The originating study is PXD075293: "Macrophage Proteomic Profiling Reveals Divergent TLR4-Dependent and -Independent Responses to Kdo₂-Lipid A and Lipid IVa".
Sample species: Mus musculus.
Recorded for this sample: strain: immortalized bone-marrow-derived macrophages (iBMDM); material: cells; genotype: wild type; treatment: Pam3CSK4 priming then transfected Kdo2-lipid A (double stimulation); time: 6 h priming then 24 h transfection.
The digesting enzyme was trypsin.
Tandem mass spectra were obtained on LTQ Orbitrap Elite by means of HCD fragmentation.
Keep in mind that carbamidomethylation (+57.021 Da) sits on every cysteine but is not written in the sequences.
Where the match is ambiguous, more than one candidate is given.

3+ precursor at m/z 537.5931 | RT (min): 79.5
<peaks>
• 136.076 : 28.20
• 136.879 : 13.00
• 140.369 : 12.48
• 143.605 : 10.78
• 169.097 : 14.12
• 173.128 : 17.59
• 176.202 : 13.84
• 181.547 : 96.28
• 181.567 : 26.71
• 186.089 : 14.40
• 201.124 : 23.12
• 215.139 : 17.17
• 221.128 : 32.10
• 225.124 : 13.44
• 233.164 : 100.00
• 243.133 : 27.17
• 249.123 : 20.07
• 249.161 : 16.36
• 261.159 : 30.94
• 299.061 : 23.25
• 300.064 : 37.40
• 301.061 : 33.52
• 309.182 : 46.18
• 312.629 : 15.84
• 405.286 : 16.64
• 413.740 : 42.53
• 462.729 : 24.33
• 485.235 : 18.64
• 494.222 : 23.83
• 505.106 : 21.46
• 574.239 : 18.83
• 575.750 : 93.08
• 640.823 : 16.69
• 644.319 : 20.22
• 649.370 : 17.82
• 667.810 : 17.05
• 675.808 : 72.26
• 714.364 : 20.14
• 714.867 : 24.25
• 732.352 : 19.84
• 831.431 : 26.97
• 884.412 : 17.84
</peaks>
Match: FLSLYGDQLDM[Oxidation]HR
How sure: highly likely
Modified residues: oxidation on M11; Monoisotopic mass: 1609.7559 Da; Precursor mass error: +1.0 ppm; Share of listed intensity explained: 32%; Cleavages seen: 5 of 12; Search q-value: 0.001; Protein: Isochorismatase domain-containing protein 1 (Isoc1, Q91V64); Taxon: Mus musculus; Residues whose order the peaks leave open: S3-L4, G6-L9, D10-R13
Assignments: Y immonium (136.076) | a2 (233.164) | b2 (261.159) | y8++ (494.222) | y4 (574.239) | y9++ (575.750) | y11++ (675.808) | y12++ (732.352)